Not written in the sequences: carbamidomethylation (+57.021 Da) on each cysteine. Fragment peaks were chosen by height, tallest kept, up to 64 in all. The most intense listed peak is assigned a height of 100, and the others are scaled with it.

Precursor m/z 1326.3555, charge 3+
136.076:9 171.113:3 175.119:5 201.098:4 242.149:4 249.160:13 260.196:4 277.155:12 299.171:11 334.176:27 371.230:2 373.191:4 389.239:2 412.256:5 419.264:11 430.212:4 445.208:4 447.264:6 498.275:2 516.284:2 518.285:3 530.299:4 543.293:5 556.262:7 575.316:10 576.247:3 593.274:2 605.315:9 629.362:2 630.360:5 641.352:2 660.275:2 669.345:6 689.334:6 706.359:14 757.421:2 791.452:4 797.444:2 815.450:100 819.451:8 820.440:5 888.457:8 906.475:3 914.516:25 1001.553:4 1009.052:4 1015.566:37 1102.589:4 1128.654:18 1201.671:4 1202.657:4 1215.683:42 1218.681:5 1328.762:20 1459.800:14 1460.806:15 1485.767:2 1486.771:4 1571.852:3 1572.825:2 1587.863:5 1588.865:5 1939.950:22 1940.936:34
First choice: EYHEHQMKGKAFSNKKYLGLQMLSLTVPLSEELK
Confidence in the match: good
Elemental formula: C179H286N46O52S2
Precursor mass error: -3.6 ppm
Organism: Homo sapiens
Neutral mass: 3976.045 Da
Order not shown by the fragments: E1-L20, P28-L29, L33-K34
Peak identities:
136.076  Imm-Y
171.113  LG internal
242.149  LQ internal
249.160  YL-28 internal
260.196  y2
277.155  YL internal
299.171  GLQ internal
334.176  YLG internal
371.230  y3-18
373.191  LQM internal
389.239  y3
412.256  LGLQ internal
430.212  GLQM internal
518.285  y4
556.262  PLSEE internal
605.315  y5
669.345  PLSEEL internal
797.444  y7-18
815.450  y7
914.516  y8
1009.052  y18-17^2+
1015.566  y9
1128.654  y10
1215.683  y11
1328.762  y12
1459.800  y13
1460.806  y13 isotope
1572.825  b27-18^2+
1587.863  y14
1588.865  y14 isotope

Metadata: This sample is of Homo sapiens origin. Fragmentation technique: HCD.